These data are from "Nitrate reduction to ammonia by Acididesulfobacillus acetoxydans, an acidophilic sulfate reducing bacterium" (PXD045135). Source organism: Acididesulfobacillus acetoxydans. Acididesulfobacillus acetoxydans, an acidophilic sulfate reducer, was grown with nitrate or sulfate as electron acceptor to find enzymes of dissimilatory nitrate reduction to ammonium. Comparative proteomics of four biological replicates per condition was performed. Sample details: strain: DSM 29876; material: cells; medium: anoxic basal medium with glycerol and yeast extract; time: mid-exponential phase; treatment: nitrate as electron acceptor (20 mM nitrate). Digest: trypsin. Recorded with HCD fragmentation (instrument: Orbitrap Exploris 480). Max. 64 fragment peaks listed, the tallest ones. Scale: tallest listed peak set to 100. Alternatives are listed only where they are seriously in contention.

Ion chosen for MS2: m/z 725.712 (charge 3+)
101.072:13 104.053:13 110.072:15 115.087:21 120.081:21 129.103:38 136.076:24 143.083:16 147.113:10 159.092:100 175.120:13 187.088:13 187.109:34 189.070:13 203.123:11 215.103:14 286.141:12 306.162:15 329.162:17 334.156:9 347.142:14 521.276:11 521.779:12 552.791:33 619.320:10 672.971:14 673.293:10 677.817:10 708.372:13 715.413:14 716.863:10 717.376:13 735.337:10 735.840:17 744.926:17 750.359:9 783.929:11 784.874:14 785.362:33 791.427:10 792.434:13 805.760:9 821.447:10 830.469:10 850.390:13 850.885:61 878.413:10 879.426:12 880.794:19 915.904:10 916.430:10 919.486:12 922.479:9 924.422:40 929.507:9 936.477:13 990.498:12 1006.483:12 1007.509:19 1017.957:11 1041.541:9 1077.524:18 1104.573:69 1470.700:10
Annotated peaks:
m/z 129.10: y1-H2O
m/z 120.08: imm. F
m/z 715.41: y6
m/z 521.78: y9^2+ M+1
m/z 1006.48: b18-NH3^2+
m/z 521.28: y9^2+
m/z 791.43: b7
m/z 147.11: y1
m/z 1041.54: y9
Peptide call: TKTLEFAVEDPDNPLNFPK (60%)
Observed mass: 2174.114 Da
Apparently also in the isolation window: AAWFMVDNYAQQMSDRNK (3+, m/z 725.67): b2 143.08, b3 329.16, y5 619.32, y6 750.36, y7 878.41